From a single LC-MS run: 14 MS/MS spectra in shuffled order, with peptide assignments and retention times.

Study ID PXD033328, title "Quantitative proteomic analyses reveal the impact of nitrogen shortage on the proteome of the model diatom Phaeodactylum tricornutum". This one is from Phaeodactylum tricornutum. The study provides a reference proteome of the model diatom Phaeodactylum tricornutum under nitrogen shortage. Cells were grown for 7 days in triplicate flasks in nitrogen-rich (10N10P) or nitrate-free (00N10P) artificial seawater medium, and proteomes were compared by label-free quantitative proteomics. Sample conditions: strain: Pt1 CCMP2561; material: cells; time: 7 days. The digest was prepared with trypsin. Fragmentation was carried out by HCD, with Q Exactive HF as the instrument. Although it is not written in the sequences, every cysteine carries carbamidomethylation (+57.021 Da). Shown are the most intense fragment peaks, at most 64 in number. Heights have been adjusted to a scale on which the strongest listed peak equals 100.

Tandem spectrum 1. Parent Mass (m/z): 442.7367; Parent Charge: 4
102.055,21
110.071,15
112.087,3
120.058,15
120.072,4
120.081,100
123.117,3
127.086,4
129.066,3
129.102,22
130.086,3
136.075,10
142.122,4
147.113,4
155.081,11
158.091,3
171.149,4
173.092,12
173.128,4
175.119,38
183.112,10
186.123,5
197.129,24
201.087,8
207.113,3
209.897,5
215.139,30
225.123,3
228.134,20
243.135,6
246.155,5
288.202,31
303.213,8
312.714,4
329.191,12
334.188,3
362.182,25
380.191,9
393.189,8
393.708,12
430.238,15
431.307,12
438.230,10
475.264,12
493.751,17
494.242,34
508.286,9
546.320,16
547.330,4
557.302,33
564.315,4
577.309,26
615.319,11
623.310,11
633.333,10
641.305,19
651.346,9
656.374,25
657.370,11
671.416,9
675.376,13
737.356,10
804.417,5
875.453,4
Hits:
- ELHLASIEAEEDKKR, confident
Explained peaks: 102.055 is a1, 110.071 is imm. H, 112.087 is imm. R-NH3, 158.091 is y1-NH3, 175.119 is y1, 215.139 is a2, 225.123 is b2-H2O, 243.135 is b2, 303.213 is y2, 362.182 is b3-H2O, 380.191 is b3, 393.708 is y6-H2O++, 431.307 is y3, 438.230 is y7++, 475.264 is b4-H2O, 493.751 is y8-H2O++, 494.242 is y8-NH3++, 564.315 is b5, 633.333 is b6-H2O, 651.346 is b6, 657.370 is y5-H2O, 675.376 is y5, 804.417 is y6, 875.453 is y7
Retention time: 25.5 min

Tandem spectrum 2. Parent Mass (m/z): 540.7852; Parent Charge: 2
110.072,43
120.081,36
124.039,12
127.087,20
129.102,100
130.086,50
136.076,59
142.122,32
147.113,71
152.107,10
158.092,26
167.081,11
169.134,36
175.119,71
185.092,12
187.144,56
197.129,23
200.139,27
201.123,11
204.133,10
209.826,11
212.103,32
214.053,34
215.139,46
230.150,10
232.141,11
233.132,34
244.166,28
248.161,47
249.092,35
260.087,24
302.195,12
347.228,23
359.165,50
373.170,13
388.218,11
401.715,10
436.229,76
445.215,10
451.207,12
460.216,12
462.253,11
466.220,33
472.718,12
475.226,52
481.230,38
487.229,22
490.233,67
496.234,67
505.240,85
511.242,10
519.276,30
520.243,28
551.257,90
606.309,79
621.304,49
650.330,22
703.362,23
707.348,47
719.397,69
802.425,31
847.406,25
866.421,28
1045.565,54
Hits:
- LTM(+15.99)ISGDVTK, confident
Explained peaks: 129.102 is y1-H2O, 130.086 is y1-NH3, 147.113 is y1, 187.144 is a2, 197.129 is b2-H2O, 215.139 is b2, 230.150 is y2-H2O, 248.161 is y2, 260.087 is SGD internal, 347.228 is y3, 373.170 is ISGD internal, 462.253 is y4, 519.276 is y5, 606.309 is y6, 719.397 is y7, 802.425 is y8-CH4SO, 866.421 is y8
Retention time: 19.1 min

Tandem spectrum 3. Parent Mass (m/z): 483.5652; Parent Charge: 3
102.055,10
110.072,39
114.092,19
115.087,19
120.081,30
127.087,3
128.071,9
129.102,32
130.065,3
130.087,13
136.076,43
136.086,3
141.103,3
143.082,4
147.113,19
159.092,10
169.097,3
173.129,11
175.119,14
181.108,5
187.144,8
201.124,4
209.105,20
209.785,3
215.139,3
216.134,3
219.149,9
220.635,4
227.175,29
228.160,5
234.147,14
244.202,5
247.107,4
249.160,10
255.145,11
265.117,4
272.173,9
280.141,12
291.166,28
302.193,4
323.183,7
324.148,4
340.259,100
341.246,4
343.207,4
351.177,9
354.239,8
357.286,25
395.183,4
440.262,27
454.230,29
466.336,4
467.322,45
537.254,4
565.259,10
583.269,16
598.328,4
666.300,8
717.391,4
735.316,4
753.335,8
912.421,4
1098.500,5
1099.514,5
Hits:
- AAAHWESLEYGSK, confident
Explained peaks: 102.055 is imm. E, 110.072 is imm. H, 115.087 is a2, 129.102 is y1-H2O, 130.087 is y1-NH3, 136.076 is imm. Y, 143.082 is b2, 147.113 is y1, 159.092 is imm. W, 216.134 is y2-H2O, 234.147 is y2, 280.141 is AAH internal, 291.166 is y3, 323.183 is a4, 351.177 is b4, 395.183 is AHW internal, 454.230 is y4, 537.254 is b5, 565.259 is y5-H2O, 583.269 is y5, 666.300 is b6, 735.316 is b7-H2O, 753.335 is b7, 912.421 is y8, 1098.500 is y9
Retention time: 33.0 min

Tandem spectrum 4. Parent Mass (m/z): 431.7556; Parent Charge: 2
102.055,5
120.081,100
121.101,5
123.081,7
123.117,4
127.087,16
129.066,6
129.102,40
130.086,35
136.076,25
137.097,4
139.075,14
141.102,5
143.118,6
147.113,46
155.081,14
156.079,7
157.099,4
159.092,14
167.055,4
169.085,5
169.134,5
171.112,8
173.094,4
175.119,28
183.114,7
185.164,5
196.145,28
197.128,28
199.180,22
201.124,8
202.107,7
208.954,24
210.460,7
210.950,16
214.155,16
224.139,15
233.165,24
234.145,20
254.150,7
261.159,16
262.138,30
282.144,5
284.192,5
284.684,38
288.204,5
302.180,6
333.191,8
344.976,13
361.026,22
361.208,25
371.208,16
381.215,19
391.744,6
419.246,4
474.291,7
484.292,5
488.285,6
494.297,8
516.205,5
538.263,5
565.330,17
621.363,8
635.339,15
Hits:
- QIFIVDK, confident
Explained peaks: 120.081 is imm. F, 129.102 is y1-H2O, 130.086 is y1-NH3, 147.113 is y1, 214.155 is a2, 224.139 is b2-H2O, 262.138 is y2, 302.180 is y5-H2O++, 361.208 is y3, 371.208 is b3-H2O, 474.291 is y4, 484.292 is b4-H2O, 621.363 is y5
Retention time: 39.9 min

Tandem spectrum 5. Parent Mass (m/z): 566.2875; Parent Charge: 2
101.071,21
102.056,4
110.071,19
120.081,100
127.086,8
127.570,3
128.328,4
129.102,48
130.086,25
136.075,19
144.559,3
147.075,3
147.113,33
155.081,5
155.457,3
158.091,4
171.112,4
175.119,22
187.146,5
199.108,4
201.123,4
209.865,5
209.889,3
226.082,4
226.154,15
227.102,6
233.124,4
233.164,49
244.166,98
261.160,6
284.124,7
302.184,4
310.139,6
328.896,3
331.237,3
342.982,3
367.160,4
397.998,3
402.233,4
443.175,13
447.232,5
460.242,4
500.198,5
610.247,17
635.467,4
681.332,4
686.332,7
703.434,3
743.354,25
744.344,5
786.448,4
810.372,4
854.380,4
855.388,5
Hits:
- FLQGPETDPK, confident
Explained peaks: 101.071 is imm. Q, 102.056 is imm. E, 120.081 is imm. F, 127.086 is GP-CO internal, 129.102 is y1-H2O, 130.086 is y1-NH3, 147.113 is y1, 155.081 is GP internal, 199.108 is PE-CO internal, 226.154 is y2-H2O, 227.102 is PE internal, 233.164 is a2, 244.166 is y2, 261.160 is b2, 284.124 is GPE internal, 443.175 is PETD internal, 460.242 is y4, 686.332 is y6, 743.354 is y7, 854.380 is y8-NH3
Retention time: 23.3 min

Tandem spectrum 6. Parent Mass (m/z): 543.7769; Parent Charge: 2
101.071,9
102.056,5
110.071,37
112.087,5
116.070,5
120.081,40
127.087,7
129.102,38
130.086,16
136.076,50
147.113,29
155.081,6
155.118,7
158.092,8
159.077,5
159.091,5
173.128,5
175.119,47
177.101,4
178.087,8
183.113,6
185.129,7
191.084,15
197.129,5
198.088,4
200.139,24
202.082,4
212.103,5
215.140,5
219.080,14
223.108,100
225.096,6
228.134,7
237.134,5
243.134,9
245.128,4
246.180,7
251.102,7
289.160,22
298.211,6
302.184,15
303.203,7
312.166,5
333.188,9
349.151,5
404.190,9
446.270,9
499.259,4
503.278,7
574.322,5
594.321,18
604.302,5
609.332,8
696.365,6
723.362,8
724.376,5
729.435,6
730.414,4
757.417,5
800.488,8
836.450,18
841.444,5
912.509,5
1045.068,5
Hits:
- SYLEYQGVK, confident
Explained peaks: 101.071 is imm. Q, 102.056 is imm. E, 129.102 is y1-H2O, 130.086 is y1-NH3, 136.076 is imm. Y, 147.113 is y1, 223.108 is a2, 246.180 is y2, 251.102 is b2, 303.203 is y3, 349.151 is YQG internal, 594.321 is y5, 723.362 is y6, 836.450 is y7
Retention time: 32.6 min

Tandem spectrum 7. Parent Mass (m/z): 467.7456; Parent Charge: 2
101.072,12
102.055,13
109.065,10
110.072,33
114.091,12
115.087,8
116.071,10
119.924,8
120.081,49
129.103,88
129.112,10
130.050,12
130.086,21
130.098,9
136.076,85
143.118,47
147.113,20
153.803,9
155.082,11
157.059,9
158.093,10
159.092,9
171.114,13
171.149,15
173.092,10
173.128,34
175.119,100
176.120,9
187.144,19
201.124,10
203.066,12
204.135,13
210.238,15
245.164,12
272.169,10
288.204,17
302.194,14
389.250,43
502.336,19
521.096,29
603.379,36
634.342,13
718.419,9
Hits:
- (+42.01)-SSDTLTLR, confident
Explained peaks: 102.055 is a1, 129.112 is imm. R, 130.050 is b1, 158.093 is y1-NH3, 175.119 is y1, 288.204 is y2, 302.194 is y5++, 389.250 is y3, 502.336 is y4, 603.379 is y5, 718.419 is y6
Retention time: 38.2 min

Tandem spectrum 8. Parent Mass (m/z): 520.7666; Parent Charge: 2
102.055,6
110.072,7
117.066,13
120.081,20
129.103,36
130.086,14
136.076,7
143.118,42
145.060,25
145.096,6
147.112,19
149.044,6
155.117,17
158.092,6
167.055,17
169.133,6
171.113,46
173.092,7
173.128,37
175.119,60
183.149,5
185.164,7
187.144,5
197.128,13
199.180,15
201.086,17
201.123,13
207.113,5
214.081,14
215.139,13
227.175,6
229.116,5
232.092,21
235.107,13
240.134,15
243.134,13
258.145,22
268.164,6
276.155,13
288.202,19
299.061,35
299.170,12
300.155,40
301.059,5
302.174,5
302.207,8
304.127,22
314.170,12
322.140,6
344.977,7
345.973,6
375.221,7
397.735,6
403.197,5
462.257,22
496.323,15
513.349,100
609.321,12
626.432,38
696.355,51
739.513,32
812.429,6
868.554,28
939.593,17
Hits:
- SGSISFSVEK, confident
Explained peaks: 102.055 is imm. E, 117.066 is a2, 120.081 is imm. F, 129.103 is y1-H2O, 130.086 is y1-NH3, 145.060 is b2, 147.112 is y1, 214.081 is b3-H2O, 232.092 is b3, 258.145 is y2-H2O, 276.155 is y2, 304.127 is SFS-H2O internal, 322.140 is SFS internal, 375.221 is y3, 462.257 is y4, 609.321 is y5, 696.355 is y6
Probable second peptide in the scan: VAEIIPLKR/2 at m/z 519.84, with 171.113 is b2, 175.119 is y1, 300.155 is b3, 513.349 is y4, 626.432 is y5, 739.513 is y6, 868.554 is y7, 939.593 is y8
Retention time: 34.8 min

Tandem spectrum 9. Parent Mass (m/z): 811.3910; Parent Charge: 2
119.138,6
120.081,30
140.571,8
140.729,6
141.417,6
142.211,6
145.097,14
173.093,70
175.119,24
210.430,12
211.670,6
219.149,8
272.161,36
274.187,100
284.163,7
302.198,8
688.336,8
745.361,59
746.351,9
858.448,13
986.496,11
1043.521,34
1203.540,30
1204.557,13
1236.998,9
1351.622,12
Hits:
- TAVFCGGAIGGGAGGDVR, confident
Explained peaks: 120.081 is imm. F, 145.097 is a2, 173.093 is b2, 175.119 is y1, 272.161 is b3, 274.187 is y2, 688.336 is y8, 745.361 is y9, 858.448 is y10, 986.496 is y12, 1043.521 is y13, 1203.540 is y14
Retention time: 41.9 min

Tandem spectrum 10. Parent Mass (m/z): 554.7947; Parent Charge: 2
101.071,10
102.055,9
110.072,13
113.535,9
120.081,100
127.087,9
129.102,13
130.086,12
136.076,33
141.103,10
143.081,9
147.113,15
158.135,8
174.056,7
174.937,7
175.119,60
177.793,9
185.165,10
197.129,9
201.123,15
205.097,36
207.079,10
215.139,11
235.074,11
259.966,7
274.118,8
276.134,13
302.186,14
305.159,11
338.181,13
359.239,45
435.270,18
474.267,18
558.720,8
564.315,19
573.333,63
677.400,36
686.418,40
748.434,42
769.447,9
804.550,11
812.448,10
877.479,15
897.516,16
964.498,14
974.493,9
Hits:
- FGAM(+15.99)IVDALR, confident
Explained peaks: 120.081 is imm. F, 175.119 is y1, 205.097 is b2, 276.134 is b3, 359.239 is y3, 474.267 is y4, 573.333 is y5, 686.418 is y6, 897.516 is y9-CH4SO
Retention time: 63.1 min

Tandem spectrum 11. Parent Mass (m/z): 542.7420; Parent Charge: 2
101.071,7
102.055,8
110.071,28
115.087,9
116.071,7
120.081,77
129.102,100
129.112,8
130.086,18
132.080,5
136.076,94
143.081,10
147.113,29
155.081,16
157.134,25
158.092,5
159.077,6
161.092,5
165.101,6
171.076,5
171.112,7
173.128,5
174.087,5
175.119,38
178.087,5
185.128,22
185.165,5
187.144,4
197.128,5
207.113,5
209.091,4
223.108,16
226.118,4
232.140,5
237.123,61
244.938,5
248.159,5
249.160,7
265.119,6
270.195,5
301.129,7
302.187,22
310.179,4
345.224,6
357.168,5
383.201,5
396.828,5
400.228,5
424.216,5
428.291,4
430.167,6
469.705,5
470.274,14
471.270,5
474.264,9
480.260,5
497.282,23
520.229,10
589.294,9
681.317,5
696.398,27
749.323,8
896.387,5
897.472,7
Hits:
- TSFCDEGLR, confident
Explained peaks: 102.055 is imm. E, 120.081 is imm. F, 129.112 is imm. R, 158.092 is y1-NH3, 161.092 is a2, 171.076 is b2-H2O, 175.119 is y1, 345.224 is y3, 474.264 is y4, 589.294 is y5, 749.323 is y6, 896.387 is y7
Retention time: 26.3 min

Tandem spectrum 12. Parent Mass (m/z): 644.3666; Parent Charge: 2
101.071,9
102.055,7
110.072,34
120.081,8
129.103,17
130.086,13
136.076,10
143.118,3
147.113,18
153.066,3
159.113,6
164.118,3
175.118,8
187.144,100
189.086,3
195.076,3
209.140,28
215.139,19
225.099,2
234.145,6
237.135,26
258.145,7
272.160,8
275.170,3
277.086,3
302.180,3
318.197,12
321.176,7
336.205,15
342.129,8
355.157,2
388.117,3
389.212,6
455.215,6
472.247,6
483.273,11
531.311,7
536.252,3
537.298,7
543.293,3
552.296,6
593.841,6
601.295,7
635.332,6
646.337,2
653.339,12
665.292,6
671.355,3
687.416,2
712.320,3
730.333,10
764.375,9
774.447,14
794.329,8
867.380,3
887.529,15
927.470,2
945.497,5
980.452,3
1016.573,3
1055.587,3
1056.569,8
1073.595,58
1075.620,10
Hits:
- TLGEISRPISSK, confident
Explained peaks: 102.055 is imm. E, 129.103 is y1-H2O, 130.086 is y1-NH3, 147.113 is y1, 187.144 is a2, 215.139 is b2, 234.145 is y2, 272.160 is b3, 321.176 is y3, 531.311 is y5, 537.298 is y10++, 593.841 is y11++, 687.416 is y6, 774.447 is y7, 887.529 is y8, 1016.573 is y9, 1055.587 is y10-H2O, 1056.569 is y10-NH3, 1073.595 is y10
Retention time: 22.2 min

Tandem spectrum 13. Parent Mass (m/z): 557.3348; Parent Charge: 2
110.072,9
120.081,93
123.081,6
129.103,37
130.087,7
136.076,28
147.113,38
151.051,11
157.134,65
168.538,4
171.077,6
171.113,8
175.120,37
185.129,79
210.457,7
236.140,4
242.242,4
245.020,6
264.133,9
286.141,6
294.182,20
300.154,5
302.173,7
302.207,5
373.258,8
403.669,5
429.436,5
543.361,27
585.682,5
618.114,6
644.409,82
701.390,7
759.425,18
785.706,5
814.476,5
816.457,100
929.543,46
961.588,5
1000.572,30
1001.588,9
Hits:
- IALGDTGLVVR, confident
Explained peaks: 157.134 is a2, 171.113 is LG internal, 175.120 is y1, 185.129 is b2, 286.141 is LGD internal, 373.258 is y3, 543.361 is y5, 644.409 is y6, 816.457 is y8, 929.543 is y9, 1000.572 is y10
Retention time: 60.5 min

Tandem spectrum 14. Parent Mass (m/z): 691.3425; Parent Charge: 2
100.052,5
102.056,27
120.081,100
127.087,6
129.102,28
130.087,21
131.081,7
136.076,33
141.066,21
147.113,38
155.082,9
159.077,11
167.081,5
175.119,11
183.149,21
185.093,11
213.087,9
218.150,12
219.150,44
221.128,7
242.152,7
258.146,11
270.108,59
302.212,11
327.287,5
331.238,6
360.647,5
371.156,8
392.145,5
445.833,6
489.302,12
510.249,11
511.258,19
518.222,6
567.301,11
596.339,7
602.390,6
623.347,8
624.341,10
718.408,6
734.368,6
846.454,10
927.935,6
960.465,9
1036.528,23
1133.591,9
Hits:
- GTETFEDISALAK, fairly confident
Explained peaks: 102.056 is imm. E, 120.081 is imm. F, 129.102 is y1-H2O, 130.087 is y1-NH3, 131.081 is a2, 141.066 is b2-H2O, 147.113 is y1, 159.077 is b2, 218.150 is y2, 270.108 is b3-H2O, 331.238 is y3, 371.156 is b4-H2O, 392.145 is FED internal, 489.302 is y5, 518.222 is b5-H2O, 602.390 is y6, 846.454 is y8
Retention time: 66.5 min